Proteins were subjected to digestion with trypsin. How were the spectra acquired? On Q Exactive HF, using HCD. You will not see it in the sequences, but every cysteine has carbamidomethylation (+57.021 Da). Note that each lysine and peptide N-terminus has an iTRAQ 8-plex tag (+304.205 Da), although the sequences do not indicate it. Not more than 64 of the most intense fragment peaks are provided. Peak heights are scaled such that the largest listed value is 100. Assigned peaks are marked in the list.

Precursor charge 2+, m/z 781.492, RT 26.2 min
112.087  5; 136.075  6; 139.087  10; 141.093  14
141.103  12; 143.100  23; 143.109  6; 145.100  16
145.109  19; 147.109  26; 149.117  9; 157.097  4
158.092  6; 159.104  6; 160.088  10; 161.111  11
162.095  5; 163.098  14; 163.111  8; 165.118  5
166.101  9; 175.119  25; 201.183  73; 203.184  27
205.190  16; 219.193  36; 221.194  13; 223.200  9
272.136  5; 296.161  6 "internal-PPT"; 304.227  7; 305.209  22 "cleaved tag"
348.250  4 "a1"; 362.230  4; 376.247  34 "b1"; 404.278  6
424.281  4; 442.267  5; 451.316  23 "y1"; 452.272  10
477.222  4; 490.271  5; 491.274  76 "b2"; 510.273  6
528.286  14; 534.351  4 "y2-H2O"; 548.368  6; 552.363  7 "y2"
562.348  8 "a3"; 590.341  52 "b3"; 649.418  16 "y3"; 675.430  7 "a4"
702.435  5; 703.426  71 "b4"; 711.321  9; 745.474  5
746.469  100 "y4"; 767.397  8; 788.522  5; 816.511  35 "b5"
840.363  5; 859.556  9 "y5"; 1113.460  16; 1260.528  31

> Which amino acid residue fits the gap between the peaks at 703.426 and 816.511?
The step is 113.085; leucine or isoleucine (L/I) has residue mass 113.084 and matches it.

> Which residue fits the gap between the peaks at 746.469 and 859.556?
Gap 113.087: leucine or isoleucine (L/I), residue mass 113.084.

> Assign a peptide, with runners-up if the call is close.
ADVLLPPTK
Conf.: firm, 99%

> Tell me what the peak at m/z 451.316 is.
The ion y1 accounts for m/z 451.316: the last residue (K), charge 1+.